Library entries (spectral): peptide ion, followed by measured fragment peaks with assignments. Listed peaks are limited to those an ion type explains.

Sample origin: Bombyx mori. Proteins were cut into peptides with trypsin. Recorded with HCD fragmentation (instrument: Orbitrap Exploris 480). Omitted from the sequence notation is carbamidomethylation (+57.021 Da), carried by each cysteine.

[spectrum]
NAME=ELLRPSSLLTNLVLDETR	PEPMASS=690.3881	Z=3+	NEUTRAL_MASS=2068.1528
#1 {173.129, 0.70} (internal SL-CO)
#2 {175.119, 0.22} (y1)
#3 {201.124, 0.38} (internal SL)
#4 {215.140, 0.35} (a2)
#5 {216.099, 0.17} (internal TN)
#6 {276.167, 0.25} (y2)
#7 {405.211, 0.25} (y3)
#8 {520.238, 0.28} (y4)
#9 {546.826, 0.11} (b10-H2O^2+)
#10 {633.323, 1.00} (y5)
#11 {669.401, 0.12} (b12^2+)
#12 {732.391, 0.85} (y6)
#13 {765.432, 0.11} (b7-H2O)
#14 {783.440, 0.16} (b7)
#15 {845.477, 0.22} (y7)
#16 {878.514, 0.11} (b8-H2O)
#17 {896.525, 0.53} (b8)
#18 {959.518, 0.23} (y8)
#19 {1009.606, 0.36} (b9)
#20 {1060.565, 0.18} (y9)
#21 {1092.645, 0.11} (b10-H2O)
#22 {1110.653, 0.12} (b10)
#23 {1224.699, 0.24} (b11)
Confidence: 0.90

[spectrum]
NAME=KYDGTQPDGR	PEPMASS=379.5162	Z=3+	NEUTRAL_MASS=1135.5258
#1 {136.076, 0.36} (imm Y)
#2 {158.093, 0.16} (y1-NH3)
#3 {175.119, 0.54} (y1)
#4 {215.114, 0.47} (y2-NH3)
#5 {222.614, 0.29} (y4^2+)
#6 {232.141, 1.00} (y2)
#7 {347.169, 0.34} (y3)
#8 {444.221, 0.78} (y4)
#9 {547.255, 0.20} (b5-H2O)
#10 {555.253, 0.20} (y5-NH3)
Confidence: 0.99

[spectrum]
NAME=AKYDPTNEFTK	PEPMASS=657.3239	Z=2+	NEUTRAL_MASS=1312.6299
#1 {147.113, 0.26} (y1)
#2 {183.113, 0.09} (b2-NH3)
#3 {199.109, 0.05} (internal PT)
#4 {200.140, 0.43} (b2)
#5 {248.162, 0.10} (y2)
#6 {345.190, 0.07} (b3-H2O)
#7 {363.205, 0.16} (b3)
#8 {395.231, 0.10} (y3)
#9 {407.197, 0.05} (internal KYD)
#10 {418.717, 0.06} (y7^2+)
#11 {442.196, 0.11} (internal PTNE)
#12 {478.232, 0.18} (b4)
#13 {524.274, 0.06} (y4)
#14 {589.263, 0.07} (internal PTNEF)
#15 {621.805, 0.10} (y10^2+)
#16 {638.319, 0.08} (y5)
#17 {818.412, 0.16} (y7-H2O)
#18 {836.418, 1.00} (y7)
#19 {951.443, 0.28} (y8)
#20 {1114.509, 0.51} (y9)
Confidence: 0.99